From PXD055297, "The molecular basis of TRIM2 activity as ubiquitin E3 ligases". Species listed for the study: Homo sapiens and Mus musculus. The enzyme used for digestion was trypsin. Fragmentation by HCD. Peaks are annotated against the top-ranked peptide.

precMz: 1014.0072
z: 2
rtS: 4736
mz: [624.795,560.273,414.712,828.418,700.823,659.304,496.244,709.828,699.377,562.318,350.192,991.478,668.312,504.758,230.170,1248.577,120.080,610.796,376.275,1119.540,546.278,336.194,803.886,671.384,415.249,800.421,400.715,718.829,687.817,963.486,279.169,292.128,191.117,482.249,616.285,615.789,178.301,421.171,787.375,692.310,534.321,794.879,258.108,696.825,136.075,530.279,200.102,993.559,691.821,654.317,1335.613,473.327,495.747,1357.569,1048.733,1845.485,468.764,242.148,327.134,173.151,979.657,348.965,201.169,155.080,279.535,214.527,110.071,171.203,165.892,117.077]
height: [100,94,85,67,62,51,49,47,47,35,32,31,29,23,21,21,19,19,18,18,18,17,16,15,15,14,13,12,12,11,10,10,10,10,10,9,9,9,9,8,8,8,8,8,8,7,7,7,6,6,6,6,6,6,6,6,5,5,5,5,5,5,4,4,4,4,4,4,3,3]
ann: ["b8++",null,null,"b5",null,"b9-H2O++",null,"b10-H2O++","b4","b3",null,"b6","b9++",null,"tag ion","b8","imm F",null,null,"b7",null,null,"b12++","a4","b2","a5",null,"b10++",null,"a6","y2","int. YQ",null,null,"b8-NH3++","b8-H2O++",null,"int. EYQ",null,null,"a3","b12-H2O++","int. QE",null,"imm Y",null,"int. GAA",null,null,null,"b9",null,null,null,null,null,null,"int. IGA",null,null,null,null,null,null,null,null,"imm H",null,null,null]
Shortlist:
#1 [TMT6plex]-GQFHEYQESTIGAAFL | 99%
PTMs: a TMT 6/10/11-plex tag on the N-terminus; Chemical formula: C90[13C]4H136N21[15N]O28; Precursor mass error: -0.0 ppm; Matched intensity: 53%; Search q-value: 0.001; Precursor neutral mass: 2026.000 Da; Peptide ends: one end was not made by the enzyme; Residues whose order the peaks leave open: G1-Q2, I11-G12, F15-L16